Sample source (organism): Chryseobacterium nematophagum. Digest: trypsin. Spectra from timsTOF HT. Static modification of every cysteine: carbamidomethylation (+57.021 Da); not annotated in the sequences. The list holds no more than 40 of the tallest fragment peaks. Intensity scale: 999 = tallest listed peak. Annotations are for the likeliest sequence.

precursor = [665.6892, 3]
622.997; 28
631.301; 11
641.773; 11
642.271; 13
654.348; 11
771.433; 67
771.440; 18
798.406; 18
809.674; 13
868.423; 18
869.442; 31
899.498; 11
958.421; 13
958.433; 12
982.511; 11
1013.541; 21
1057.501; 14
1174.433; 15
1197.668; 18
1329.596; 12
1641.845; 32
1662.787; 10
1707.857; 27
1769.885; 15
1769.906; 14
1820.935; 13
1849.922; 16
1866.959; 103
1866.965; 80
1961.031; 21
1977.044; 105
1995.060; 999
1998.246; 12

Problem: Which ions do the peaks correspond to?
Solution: 771.43 [y(6)] | 899.50 [y(7)] | 1013.54 [y(8)] | 1197.67 [y(10)] | 1641.85 [y(14)] | 1769.91 [y(15)] | 1866.96 [y(16)] | 798.41 [b(7)] | 869.44 [b(8)] | 982.51 [b(9)] | 1707.86 [b(15)] | 1820.94 [b(16)] | 1849.92 [y(16)-17] | 1995.06 [precursor]

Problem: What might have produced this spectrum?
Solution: KPQSEIDAINQPKEEIR
Estimated confidence: 99%

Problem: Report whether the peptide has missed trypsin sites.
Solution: n = 1; after K13.

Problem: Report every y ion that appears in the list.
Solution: y6, y7, y8, y10, y14, y15 and y16.